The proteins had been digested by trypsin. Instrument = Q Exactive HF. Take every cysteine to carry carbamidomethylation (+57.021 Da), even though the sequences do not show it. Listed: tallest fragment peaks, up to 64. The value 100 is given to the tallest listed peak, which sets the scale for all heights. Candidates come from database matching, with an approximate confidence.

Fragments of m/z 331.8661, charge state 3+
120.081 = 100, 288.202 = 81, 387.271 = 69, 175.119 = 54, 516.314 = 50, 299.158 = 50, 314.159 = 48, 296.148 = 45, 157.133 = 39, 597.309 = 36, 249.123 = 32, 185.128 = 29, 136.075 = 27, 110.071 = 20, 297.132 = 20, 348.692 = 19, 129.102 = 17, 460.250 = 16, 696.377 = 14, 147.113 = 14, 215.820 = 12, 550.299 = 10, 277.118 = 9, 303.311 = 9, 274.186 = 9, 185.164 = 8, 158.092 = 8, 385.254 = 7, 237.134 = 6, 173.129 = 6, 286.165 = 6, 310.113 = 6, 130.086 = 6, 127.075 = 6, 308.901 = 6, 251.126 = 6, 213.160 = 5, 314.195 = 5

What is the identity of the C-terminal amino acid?
Arginine, R.

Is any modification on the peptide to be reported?
None to report.

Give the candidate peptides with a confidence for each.
LAIVHGDLR
Posterior probability: 0.99

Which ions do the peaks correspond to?
| m/z | ion |
|---|---|
| 175.119 | y1 |
| 288.202 | y2 |
| 460.250 | y4 |
| 597.309 | y5 |
| 299.158 | y5²⁺ |
| 696.377 | y6 |
| 348.692 | y6²⁺ |
| 185.128 | b2 |
| 158.092 | y1-NH3 |
| 157.133 | a2 |
| 185.164 | int(IV-CO) |
| 213.160 | int(IV) |
| 237.134 | int(VH) |
| 310.113 | int(HGD) |
| 110.071 | imm. H |

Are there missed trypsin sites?
Zero missed sites.

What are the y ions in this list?
y1, y2, y4, y5 and y6.

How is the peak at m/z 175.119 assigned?
m/z 175.119 = y1; the last residue (R), charge 1+.

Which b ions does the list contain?
b2.